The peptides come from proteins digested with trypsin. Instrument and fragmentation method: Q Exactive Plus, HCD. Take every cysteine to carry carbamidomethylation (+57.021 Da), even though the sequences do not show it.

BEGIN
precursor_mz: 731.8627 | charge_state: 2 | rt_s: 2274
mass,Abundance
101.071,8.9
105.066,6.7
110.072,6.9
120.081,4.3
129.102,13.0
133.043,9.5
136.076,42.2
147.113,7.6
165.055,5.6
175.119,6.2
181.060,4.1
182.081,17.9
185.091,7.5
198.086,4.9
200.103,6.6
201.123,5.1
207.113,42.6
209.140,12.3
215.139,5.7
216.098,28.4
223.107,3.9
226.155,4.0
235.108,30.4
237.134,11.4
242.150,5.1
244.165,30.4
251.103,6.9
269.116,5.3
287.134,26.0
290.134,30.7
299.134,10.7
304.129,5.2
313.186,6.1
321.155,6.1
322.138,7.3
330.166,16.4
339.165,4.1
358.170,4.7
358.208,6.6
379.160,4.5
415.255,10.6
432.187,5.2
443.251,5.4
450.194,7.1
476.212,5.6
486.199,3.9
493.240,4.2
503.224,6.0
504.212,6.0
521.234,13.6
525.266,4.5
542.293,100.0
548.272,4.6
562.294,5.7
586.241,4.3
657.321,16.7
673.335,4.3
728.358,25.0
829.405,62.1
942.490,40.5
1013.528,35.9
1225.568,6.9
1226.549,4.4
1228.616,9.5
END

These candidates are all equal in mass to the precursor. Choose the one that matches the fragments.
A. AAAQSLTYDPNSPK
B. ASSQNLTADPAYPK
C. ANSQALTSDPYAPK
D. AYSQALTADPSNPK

Answer D: AYSQALTADPSNPK.

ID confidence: confident
Peak assignments:
m/z 147.113: y1
m/z 244.165: y2
m/z 358.208: y3
m/z 542.293: y5
m/z 657.321: y6
m/z 728.358: y7
m/z 829.405: y8
m/z 942.490: y9
m/z 1013.528: y10
m/z 1228.616: y12
m/z 235.108: b2
m/z 322.138: b3
m/z 450.194: b4
m/z 521.234: b5
m/z 129.102: y1-H2O
m/z 226.155: y2-H2O
m/z 525.266: y5-NH3
m/z 562.294: y11-H2O++
m/z 304.129: b3-H2O
m/z 432.187: b4-H2O
m/z 503.224: b5-H2O
m/z 504.212: b5-NH3
m/z 207.113: a2
m/z 493.240: a5
m/z 185.091: int(PS)
m/z 198.086: int(SQ-H2O)
m/z 200.103: int(QA)
m/z 215.139: int(LT)
m/z 216.098: int(SQ)
m/z 223.107: int(YS-CO)
m/z 251.103: int(YS)
m/z 287.134: int(SQA)
m/z 299.134: int(PSN)
m/z 313.186: int(QAL)
m/z 379.160: int(YSQ)
m/z 101.071: imm. Q
m/z 136.076: imm. Y